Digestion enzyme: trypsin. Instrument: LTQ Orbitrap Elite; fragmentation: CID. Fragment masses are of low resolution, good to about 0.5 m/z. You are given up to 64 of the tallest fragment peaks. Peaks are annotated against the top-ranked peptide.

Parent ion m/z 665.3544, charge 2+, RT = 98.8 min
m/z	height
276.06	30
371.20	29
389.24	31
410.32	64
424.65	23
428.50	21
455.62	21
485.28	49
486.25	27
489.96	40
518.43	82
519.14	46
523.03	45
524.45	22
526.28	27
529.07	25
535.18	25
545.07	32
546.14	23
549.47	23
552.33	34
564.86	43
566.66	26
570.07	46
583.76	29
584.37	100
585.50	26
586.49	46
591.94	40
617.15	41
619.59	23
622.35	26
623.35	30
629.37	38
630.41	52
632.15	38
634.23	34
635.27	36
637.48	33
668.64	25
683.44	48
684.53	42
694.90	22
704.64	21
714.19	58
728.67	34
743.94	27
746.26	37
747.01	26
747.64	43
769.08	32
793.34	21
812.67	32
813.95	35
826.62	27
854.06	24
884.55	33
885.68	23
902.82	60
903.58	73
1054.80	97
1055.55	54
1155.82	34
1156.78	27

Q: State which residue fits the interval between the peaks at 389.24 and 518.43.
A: The interval measures 129.19 and matches glutamate (E), residue mass 129.04.

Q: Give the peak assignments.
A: 276.06 -> y2 +TR, 389.24 -> y3 +L, 518.43 -> y4 +E, 746.26 -> y6 +VE, 902.82 -> y8 +GV, 428.50 -> b5, 485.28 -> b6 +G, 584.37 -> b7 +V, 683.44 -> b8 +V, 812.67 -> b9 +E, 1054.80 -> b11 +EL, 1155.82 -> b12 +T, 371.20 -> y3-H2O, 529.07 -> y10-H2O 2+, 410.32 -> b5-H2O, 585.50 -> b7 isotope, 1156.78 -> b12 isotope

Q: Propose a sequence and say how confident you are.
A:
1. (ac)-AAATAGVVEELTR: secure

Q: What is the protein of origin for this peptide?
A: Uncharacterized protein (CFC21_011669, A0A9R1DNB9, Triticum aestivum), residues 2 to 14.